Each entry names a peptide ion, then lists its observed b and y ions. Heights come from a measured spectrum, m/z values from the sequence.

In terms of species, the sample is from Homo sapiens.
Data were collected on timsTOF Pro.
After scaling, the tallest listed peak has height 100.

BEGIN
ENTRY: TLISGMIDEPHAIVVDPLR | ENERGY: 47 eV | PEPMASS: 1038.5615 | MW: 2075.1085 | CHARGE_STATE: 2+
m/z (Th)	norm. int.	assignment
385.26	56	y3
500.28	23	y4
599.35	78	y5
698.42	69	y6
716.40	69	b7
811.50	45	y7
831.43	42	b8
882.54	47	y8
960.47	43	b9
1116.65	100	y10
1194.58	37	b11
1245.69	60	y11
1360.72	34	y12
1661.87	21	y15
END

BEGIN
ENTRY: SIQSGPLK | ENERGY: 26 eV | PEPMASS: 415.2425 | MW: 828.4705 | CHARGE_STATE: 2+
m/z (Th)	norm. int.	assignment
260.20	7	y2
329.18	5	b3
357.25	12	y3
414.27	39	y4
473.24	12	b5
501.30	20	y5
629.36	100	y6
742.45	6	y7
END

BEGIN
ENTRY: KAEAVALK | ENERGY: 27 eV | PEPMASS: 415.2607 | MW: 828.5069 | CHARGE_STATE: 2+
m/z (Th)	norm. int.	assignment
329.18	66	b3
331.23	100	y3
400.22	15	b4
430.30	67	y4
499.29	34	b5
570.32	29	b6
630.38	54	y6
683.41	42	b7
701.42	45	y7
END

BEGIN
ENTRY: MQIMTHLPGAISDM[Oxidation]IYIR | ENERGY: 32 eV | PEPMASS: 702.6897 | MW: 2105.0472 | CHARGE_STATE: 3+
m/z (Th)	norm. int.	assignment
260.11	76	b2
373.19	40	b3
451.27	50	y3
457.23	40	y7²⁺
540.77	42	b10²⁺
564.35	27	y4
626.32	65	y11²⁺
711.39	44	y5
742.34	35	b6
751.40	49	y13²⁺
771.86	56	b14²⁺
801.92	100	y14²⁺
826.41	24	y6
855.42	43	b7
867.44	44	y15²⁺
913.44	47	y7
923.98	61	y16²⁺
988.01	48	y17²⁺
1080.53	21	b10
1097.57	12	y9
1251.64	28	y11
END

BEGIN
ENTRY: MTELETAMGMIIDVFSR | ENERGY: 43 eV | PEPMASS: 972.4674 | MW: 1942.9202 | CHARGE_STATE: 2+
m/z (Th)	norm. int.	assignment
362.14	57	b3
409.22	41	y3
475.22	63	b4
508.29	95	y4
604.26	67	b5
623.31	100	y5
705.31	59	b6
736.40	93	y6
776.35	9	b7
849.48	85	y7
907.39	24	b8
980.52	41	y8
1037.54	32	y9
1095.45	11	b10
1168.59	80	y10
1340.67	42	y12
1582.80	17	y14
END